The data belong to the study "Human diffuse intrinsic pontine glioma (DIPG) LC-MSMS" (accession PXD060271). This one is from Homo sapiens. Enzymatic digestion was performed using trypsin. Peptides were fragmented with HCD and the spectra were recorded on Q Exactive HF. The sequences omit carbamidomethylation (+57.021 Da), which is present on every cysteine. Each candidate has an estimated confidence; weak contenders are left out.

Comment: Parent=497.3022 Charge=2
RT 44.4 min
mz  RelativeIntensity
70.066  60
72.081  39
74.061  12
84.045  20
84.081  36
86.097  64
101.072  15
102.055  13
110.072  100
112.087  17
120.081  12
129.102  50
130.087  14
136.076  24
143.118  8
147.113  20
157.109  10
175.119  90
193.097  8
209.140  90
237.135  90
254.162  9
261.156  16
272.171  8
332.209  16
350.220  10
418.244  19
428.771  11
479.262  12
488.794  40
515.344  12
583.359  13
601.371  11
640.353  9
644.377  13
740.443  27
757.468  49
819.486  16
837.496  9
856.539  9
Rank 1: HVIEALRR
Assignment confidence: 98%
Mods: none; Calculated mass: 992.5879 Da; Precursor error: +1.9 ppm; Intensity explained: 68%; Cleavages seen: 5 of 7; Observed mass: 992.590 Da; Cleavage: one end was not made by the enzyme; Order taken from the database: A5-R7
Matched peaks: immonium V 72.08; immonium E-H2O 84.05; immonium L/I 86.10; immonium E 102.06; immonium H 110.07; immonium R-NH3 112.09; y1-H2O 157.11; y1 175.12; a2 209.14; b2 237.14; b3-H2O 332.21; b3 350.22; y7++ 428.77; b4 479.26; prec-NH3++ 488.79; y4 515.34; y5 644.38; y6-NH3 740.44; y6 757.47; b7 819.49; y7 856.54